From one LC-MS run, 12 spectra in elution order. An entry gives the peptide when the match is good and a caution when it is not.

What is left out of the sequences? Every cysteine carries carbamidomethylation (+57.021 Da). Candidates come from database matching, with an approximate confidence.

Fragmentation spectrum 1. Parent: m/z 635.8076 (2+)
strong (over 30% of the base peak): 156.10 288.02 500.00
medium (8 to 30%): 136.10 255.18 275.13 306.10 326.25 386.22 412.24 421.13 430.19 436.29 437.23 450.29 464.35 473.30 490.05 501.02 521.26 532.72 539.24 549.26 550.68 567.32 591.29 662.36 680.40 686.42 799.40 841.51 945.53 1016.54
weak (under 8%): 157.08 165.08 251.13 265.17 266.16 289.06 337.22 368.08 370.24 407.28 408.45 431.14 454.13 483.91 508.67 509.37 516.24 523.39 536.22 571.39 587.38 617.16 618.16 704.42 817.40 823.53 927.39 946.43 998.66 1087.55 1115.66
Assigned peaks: 156.10 (y1 +H) | 255.18 (y2 +V) | 326.25 (y3 +A) | 591.29 (y5 +HQ) | 704.42 (y6 +L) | 841.51 (y7 +H) | 490.05 (y8^2 +H) | 571.39 (y9^2 +Y) | 430.19 (b3 +EYH) | 567.32 (b4 +H) | 680.40 (b5 +L) | 817.40 (b6 +H) | 945.53 (b7 +Q) | 473.30 (b7^2) | 1016.54 (b8 +A) | 1115.66 (b9 +V) | 436.29 (y4-18) | 686.42 (y6-18) | 823.53 (y7-18) | 275.13 (b2-18) | 412.24 (b3-18) | 549.26 (b4-18) | 662.36 (b5-18) | 799.40 (b6-18) | 927.39 (b7-18) | 998.66 (b8-18) | 500.00 (b8-18^2) | 265.17 (a2) | 539.24 (a4) | 1087.55 (a9) | 136.10 (imm Y) | 431.14 (b3 isotope) | 946.43 (b7 isotope)
Likeliest peptide: EYHHLHQAVH
How sure: very high, 99%
Could also be: none
Monoisotopic mass: 1269.6003 Da | From protein: E3 ubiquitin-protein ligase RNF213 (RNF213, Q63HN8) | Stretches of unproven order: none

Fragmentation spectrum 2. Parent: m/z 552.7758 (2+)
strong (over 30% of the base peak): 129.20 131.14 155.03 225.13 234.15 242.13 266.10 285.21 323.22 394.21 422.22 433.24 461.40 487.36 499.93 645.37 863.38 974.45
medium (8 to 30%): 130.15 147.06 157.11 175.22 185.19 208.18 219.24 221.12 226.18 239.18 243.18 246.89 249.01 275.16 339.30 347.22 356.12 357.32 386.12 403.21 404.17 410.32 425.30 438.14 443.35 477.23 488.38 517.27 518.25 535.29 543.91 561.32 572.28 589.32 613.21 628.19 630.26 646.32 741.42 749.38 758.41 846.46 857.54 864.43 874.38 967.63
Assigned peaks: 147.06 (y1 +K) | 234.15 (y2 +S) | 347.22 (y3 +L) | 461.40 (y4 +N) | 589.32 (y5 +Q) | 749.38 (y6 +C) | 863.38 (y7 +N) | 242.13 (b2 +LQ) | 356.12 (b3 +N) | 758.41 (b6 +CQN) | 129.20 (y1-18) | 572.28 (y5-17) | 225.13 (b2-17) | 543.91 (precursor-18^2) | 864.43 (y7 isotope)
Likeliest peptide: LQNCQNLSK
How sure: very high, 99%
Could also be: none
Monoisotopic mass: 1103.5393 Da | From protein: Girdin (CCDC88A, Q3V6T2) | Stretches of unproven order: L1-Q2

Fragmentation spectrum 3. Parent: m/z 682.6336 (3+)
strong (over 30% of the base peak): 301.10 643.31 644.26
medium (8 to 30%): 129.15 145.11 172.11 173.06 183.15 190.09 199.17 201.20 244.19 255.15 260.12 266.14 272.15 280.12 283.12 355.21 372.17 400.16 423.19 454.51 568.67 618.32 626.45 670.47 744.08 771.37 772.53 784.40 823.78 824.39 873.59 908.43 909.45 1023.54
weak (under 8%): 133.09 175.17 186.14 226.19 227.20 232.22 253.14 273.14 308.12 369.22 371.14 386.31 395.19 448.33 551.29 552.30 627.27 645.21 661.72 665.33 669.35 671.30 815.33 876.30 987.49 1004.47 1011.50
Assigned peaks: 175.17 (y1 +R) | 272.15 (y2 +P) | 643.31 (y5 +PCN) | 771.37 (y6 +K) | 908.43 (y7 +H) | 670.47 (y11^2) | 744.08 (y12^2 +F) | 823.78 (y13^2 +C) | 873.59 (y14^2 +V) | 173.06 (b2 +N[+0.9840]G) | 301.10 (b3 +Q) | 400.16 (b4 +V) | 448.33 (b8^2) | 255.15 (y2-17) | 369.22 (y3-17) | 283.12 (b3-18) | 145.11 (a2) | 372.17 (a4) | 1023.54 (y8 or b9) | 644.26 (y5 isotope) | 772.53 (y6 isotope) | 909.45 (y7 isotope)
Likeliest peptide: N[+0.9840]GQVCFSTQDHKPCNPR
How sure: high, 85%
Could also be: none
Monoisotopic mass: 2044.8843 Da | From protein: Protein phosphatase 1B (PPM1B, O75688) | Stretches of unproven order: N1-G2, S7-T8, Q9-D10, P13-N15

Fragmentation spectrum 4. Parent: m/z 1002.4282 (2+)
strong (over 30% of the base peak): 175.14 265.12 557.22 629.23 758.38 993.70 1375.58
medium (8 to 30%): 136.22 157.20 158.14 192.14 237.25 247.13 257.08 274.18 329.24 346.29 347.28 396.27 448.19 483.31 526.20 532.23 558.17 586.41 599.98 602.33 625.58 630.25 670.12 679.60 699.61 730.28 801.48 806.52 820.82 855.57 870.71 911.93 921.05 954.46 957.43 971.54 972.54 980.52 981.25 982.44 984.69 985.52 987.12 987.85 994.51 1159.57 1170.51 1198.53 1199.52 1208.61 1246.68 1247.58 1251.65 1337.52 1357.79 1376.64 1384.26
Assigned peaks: 175.14 (y1 +R) | 274.18 (y2 +V) | 806.52 (y6) | 1159.57 (y9 +HSE) | 1246.68 (y10 +S) | 1375.58 (y11 +E) | 820.82 (y13^2 +QD[+21.9819]) | 870.71 (y14^2 +V) | 921.05 (y15^2 +T) | 265.12 (b2 +YT) | 629.23 (b5 +VQD[+21.9819]) | 758.38 (b6 +E) | 982.44 (b8 +SH) | 1198.53 (b10 +SE) | 599.98 (b10^2) | 157.20 (y1-18) | 158.14 (y1-17) | 602.33 (y5-18) | 247.13 (b2-18) | 346.29 (b3-18) | 237.25 (a2) | 730.28 (a6) | 993.70 (precursor-18^2) | 630.25 (b5 isotope) | 1199.52 (b10 isotope) | 1247.58 (y10 isotope) | 1376.64 (y11 isotope)
Likeliest peptide: YTVQDESHSEWVSCVR with a sodium ion in place of a proton (+21.982 Da); the site is not settled
How sure: high, 90%
Could also be: none
From protein: Small ribosomal subunit protein RACK1 (RACK1, P63244)

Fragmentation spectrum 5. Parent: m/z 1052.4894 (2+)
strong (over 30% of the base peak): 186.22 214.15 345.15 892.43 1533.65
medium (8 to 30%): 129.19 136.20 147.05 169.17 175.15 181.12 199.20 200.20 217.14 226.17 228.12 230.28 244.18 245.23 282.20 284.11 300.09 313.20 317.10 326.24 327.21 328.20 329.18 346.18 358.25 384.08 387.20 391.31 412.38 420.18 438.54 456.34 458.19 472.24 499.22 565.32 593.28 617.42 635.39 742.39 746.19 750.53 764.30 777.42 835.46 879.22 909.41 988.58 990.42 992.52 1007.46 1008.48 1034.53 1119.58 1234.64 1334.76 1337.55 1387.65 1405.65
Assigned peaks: nothing assigned
Likeliest peptide: unknown

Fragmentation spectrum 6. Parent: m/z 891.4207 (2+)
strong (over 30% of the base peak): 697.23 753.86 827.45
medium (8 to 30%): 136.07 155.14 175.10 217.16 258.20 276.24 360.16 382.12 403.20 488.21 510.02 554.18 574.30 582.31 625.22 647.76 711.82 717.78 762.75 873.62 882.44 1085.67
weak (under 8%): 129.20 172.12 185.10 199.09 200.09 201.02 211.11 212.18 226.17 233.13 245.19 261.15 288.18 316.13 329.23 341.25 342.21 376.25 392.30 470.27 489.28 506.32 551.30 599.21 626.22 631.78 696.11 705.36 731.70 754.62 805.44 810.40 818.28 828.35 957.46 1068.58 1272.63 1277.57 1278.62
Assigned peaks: 276.24 (y2 +EK) | 488.21 (y4 +PD) | 873.62 (y8) | 1085.67 (y10 +IV) | 245.19 (b2 +ML) | 382.12 (b3 +D[+21.9819]) | 582.31 (b5 +AE) | 697.23 (b6 +D) | 810.40 (b7 +I) | 753.86 (b14^2) | 129.20 (y1-18) | 258.20 (y2-18) | 470.27 (y4-18) | 1068.58 (y10-17) | 1277.57 (b12-17) | 217.16 (a2) | 554.18 (a5) | 882.44 (precursor-18^2)
Likeliest peptide: MLDAEDIVGTARPDEK with a sodium ion in place of a proton (+21.982 Da); the site is not settled
How sure: high, 90%
Could also be: none
From protein: Alpha-actinin-1 (ACTN1, P12814)

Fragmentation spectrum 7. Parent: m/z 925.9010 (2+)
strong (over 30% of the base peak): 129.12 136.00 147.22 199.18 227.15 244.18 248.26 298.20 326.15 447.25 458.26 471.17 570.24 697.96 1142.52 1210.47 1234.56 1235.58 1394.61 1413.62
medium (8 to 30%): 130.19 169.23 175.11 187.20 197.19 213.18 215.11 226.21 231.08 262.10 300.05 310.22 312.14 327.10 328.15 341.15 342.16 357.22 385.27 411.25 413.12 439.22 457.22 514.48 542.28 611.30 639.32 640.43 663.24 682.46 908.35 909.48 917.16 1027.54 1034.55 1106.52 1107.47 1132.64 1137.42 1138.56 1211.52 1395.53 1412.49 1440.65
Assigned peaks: 147.22 (y1 +K) | 248.26 (y2 +T) | 411.25 (y3 +Y) | 1137.42 (y9) | 1234.56 (y10 +P) | 1394.61 (y11 +C) | 697.96 (y11^2) | 227.15 (b2 +LL) | 328.15 (b3 +T) | 457.22 (b4 +E) | 1210.47 (b10) | 1440.65 (b12 +TE) | 129.12 (y1-18) | 231.08 (y2-17) | 310.22 (b3-18) | 439.22 (b4-18) | 199.18 (a2) | 917.16 (precursor-18^2) | 136.00 (imm Y) | 1211.52 (b10 isotope) | 1235.58 (y10 isotope) | 1395.53 (y11 isotope)
Likeliest peptide: LLTECPPMMDTEYTK, carrying a sodium ion in place of a proton (+21.982 Da) at an undetermined site
How sure: high, 90%
Could also be: none
From protein: Exportin-2 (CSE1L, P55060)

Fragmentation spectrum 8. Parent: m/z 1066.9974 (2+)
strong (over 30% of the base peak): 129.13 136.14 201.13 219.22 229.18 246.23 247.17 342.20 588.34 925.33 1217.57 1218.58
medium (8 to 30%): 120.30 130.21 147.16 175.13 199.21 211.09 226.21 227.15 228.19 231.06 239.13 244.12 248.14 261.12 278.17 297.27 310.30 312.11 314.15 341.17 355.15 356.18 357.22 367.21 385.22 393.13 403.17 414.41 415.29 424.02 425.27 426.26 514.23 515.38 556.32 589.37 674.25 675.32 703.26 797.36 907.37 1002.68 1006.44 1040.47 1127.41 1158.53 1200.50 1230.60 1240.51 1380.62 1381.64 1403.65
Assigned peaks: 147.16 (y1 +K) | 248.14 (y2 +T) | 385.22 (y3 +H) | 514.23 (y4 +E) | 1040.47 (y10) | 1127.41 (y11 +S) | 1240.51 (y12 +L) | 1403.65 (y13 +Y) | 229.18 (b2 +DL) | 342.20 (b3 +L) | 556.32 (b5 +LT) | 1006.44 (b9) | 1230.60 (b11 +SD[+21.9819]) | 129.13 (y1-18) | 231.06 (y2-17) | 367.21 (y3-18) | 211.09 (b2-18) | 201.13 (a2) | 314.15 (a3) | 136.14 (imm Y)
Likeliest peptide: DLLLTSSYLSDSGSTGEHTK with a sodium ion in place of a proton (+21.982 Da) (unlocalised)
How sure: high, 90%
Could also be: none
From protein: Amino acid transporter heavy chain SLC3A2 (SLC3A2, P08195)

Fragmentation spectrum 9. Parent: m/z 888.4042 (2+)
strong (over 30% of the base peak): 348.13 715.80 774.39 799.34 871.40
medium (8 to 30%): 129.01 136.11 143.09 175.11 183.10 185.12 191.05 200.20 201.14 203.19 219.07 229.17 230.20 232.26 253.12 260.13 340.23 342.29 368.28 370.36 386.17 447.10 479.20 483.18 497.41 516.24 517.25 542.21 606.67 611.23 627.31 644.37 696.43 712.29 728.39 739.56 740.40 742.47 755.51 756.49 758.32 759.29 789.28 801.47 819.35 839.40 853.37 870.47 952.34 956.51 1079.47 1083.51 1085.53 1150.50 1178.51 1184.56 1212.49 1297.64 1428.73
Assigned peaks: 483.18 (y4) | 819.35 (y7 +QAH) | 956.51 (y8 +H) | 1184.56 (y10 +VE) | 1297.64 (y11 +L) | 1428.73 (y12 +M) | 219.07 (b2 +SM) | 348.13 (b3 +E) | 479.20 (b4 +M) | 715.80 (b12^2) | 191.05 (a2) | 1085.53 (y9 or b9)
Likeliest peptide: SMEMLVEHQAHDILT + a sodium ion in place of a proton (+21.982 Da) (site open)
How sure: high, 90%
Could also be: none
From protein: 26S proteasome non-ATPase regulatory subunit 13 (PSMD13, Q9UNM6)

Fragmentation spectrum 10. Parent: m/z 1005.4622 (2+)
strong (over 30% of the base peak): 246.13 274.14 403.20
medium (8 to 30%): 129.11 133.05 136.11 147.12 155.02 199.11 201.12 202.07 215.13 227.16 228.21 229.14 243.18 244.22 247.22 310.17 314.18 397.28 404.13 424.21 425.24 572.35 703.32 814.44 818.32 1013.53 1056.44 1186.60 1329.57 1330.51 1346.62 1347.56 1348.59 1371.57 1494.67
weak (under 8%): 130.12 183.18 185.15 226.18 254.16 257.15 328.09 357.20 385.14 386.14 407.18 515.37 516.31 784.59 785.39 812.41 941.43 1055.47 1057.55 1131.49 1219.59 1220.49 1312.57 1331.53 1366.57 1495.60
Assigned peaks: 147.12 (y1 +K) | 310.17 (y2 +Y) | 424.21 (y3 +N) | 818.32 (y6 +D[+21.9819]KE) | 1131.49 (y9 +LAE) | 1347.56 (y11 +SE) | 1494.67 (y12 +F) | 274.14 (b2 +CL) | 403.20 (b3 +E) | 1329.57 (b11) | 129.11 (y1-18) | 407.18 (y3-17) | 257.15 (b2-17) | 385.14 (b3-18) | 386.14 (b3-17) | 1312.57 (b11-17) | 133.05 (a1) | 246.13 (a2) | 136.11 (imm Y) | 404.13 (b3 isotope) | 1330.51 (b11 isotope) | 1348.59 (y11 isotope) | 1495.60 (y12 isotope)
Likeliest peptide: CLELFSELAEDKENYK plus a sodium ion in place of a proton (+21.982 Da), site not determined
How sure: high, 90%
Could also be: none
From protein: Heat shock protein HSP 90-beta (HSP90AB1, P08238)

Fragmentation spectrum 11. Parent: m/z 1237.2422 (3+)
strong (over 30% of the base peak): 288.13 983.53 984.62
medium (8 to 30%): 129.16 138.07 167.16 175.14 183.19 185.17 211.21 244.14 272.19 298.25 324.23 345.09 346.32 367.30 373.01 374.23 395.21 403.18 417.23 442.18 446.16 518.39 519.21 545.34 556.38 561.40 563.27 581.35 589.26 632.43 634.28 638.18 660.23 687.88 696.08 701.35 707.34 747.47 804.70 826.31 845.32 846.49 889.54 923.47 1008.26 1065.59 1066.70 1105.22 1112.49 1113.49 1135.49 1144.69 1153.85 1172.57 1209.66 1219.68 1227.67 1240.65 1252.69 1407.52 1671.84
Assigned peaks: 288.13 (y2 +IR) | 403.18 (y3 +D) | 518.39 (y4 +D) | 324.23 (y5^2 +E) | 395.21 (y7^2 +AA) | 983.53 (y9 +PP) | 1112.49 (y10 +E) | 1240.65 (y11 +K) | 1008.26 (y19^2) | 1065.59 (y20^2 +N[+0.9840]) | 1144.69 (y22^2 +GT) | 446.16 (b5) | 701.35 (y6-17) | 244.14 (b3-18) | 175.14 (y1 or b2) | 984.62 (y9 isotope) | 1113.49 (y10 isotope)
Likeliest peptide: SSSPSPLPTLGPLWGTN[+0.9840]GDGDETAEKEPPAAEDDIR selected as M+2
How sure: high, 90%
Could also be: none
Monoisotopic mass: 3706.7122 Da | From protein: GRB10-interacting GYF protein 1 (GIGYF1, O75420) | Stretches of unproven order: S1-S5, P6-W14, G15-T16, G18-E25, I35-R36

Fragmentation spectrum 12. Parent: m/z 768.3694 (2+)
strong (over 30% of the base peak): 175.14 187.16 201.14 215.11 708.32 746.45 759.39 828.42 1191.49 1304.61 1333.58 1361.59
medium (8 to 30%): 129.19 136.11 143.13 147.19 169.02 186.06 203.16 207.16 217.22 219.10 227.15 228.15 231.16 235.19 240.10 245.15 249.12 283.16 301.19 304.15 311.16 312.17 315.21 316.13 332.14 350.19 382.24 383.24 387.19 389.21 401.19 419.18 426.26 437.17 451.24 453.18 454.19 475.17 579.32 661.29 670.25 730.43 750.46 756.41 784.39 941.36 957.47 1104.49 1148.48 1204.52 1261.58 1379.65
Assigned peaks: nothing assigned
Likeliest peptide: unknown

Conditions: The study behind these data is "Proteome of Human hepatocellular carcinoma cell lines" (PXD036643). Source species: Homo sapiens. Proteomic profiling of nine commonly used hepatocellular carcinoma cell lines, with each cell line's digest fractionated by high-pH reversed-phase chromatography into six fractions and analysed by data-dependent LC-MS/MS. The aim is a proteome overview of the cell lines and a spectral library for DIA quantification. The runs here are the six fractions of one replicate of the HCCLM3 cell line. For digestion, trypsin was used. Acquisition details: instrument Q Exactive HF, fragmentation HCD. Expect fragment mass errors of up to 0.5 m/z.